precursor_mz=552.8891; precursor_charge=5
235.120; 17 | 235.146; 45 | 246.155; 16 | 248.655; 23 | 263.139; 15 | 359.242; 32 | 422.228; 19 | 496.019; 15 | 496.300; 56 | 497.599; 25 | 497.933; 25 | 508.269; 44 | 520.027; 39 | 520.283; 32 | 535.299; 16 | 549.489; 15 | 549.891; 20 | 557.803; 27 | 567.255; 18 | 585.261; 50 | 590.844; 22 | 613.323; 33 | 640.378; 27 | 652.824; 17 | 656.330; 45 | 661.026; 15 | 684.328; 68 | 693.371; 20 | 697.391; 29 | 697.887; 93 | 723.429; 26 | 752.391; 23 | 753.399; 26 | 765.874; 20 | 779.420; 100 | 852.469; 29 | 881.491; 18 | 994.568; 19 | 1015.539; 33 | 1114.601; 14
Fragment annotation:
246.16 → y2+
248.66 → y4++
359.24 → y3+
496.30 → y4+
508.27 → y8++
549.49 → p-NH3^5
557.80 → y9++
567.26 → b5-H2O+
585.26 → b5+
613.32 → y10-NH3++
684.33 → b6+
723.43 → y6+
852.47 → y7+
1015.54 → y8+
1114.60 → y9+
Potential peptides:
* DREPSVPHFKPEVQVYENIHLAR (probable)
Molecular formula: C124H190N36O36 | Intensity explained: 39% | Backbone bonds with an ion: 9 of 22 | From protein: Ly6g6f protein (Ly6g6f, B2RXM6) | Protein's organism: Mus musculus | Neutral mass: 2759.409 Da | Order taken from the database: D1-S5, P7-Q14, N18-I19, A22-R23

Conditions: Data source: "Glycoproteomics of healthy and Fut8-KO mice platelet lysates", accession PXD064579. Sample: Mus musculus. The study checks by N-glycoproteomics whether knocking out Fut8, the enzyme that adds core fucose, removes core fucosylation from mouse platelet proteins. Platelet lysates from healthy wild-type mice (n = 3) and Fut8 knockout mice (n = 3) were compared. Platelet lysate proteins reduced, alkylated, trypsin digested, desalted on R3-C18 SPE, glycopeptides enriched by ZIC-HILIC-C8 SPE; nanoLC C18 75 min gradient, Orbitrap Exploris 480 positive mode DDA top10 HCD. Conditions of this sample: material: platelet lysate; extract: HILIC glycopeptide enrichment of tryptic peptides. The digestion used trypsin. Instrument: Orbitrap Exploris 480; fragmentation: HCD.